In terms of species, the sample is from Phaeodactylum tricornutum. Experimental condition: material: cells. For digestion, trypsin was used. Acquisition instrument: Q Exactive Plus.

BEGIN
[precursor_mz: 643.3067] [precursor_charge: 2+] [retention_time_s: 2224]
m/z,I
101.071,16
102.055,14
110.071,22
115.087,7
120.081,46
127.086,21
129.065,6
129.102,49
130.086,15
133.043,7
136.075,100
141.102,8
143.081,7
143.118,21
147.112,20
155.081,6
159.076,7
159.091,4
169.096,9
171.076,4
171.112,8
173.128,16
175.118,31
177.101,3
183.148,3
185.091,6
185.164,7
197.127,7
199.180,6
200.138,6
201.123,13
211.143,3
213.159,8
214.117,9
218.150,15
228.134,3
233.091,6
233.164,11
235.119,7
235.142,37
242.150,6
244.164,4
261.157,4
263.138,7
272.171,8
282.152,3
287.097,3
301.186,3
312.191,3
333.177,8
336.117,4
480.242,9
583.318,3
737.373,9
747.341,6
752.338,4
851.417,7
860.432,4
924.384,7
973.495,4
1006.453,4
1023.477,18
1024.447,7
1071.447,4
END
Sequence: VYD(+57.02)NGSLFDAK
Assignment confidence: 0.90
Theoretical neutral mass: 1284.5986 Da
Intensity explained: 52%
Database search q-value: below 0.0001
From protein: Large ribosomal subunit protein uL10-like insertion domain-containing protein (PTTT1_LOCUS16988, A0A8J9X1H6)
Taxon: Phaeodactylum tricornutum
Precursor neutral mass: 1284.599 Da
Peak identities: 136.075: imm(Y), 129.102: y1-H2O, 120.081: imm(F), 235.142: a2, 147.112: y1, 1023.477: y9, 218.150: y2, 130.086: y1-NH3, 201.123: y2-NH3, 233.164: int LF-CO, 737.373: y7, 480.242: y4, 333.177: y3, 851.417: y8, 263.138: b2, 200.138: y2-H2O, 1006.453: y9-NH3, 336.117: int YD(+57.02), 261.157: int LF, 287.097: int D(+57.02)N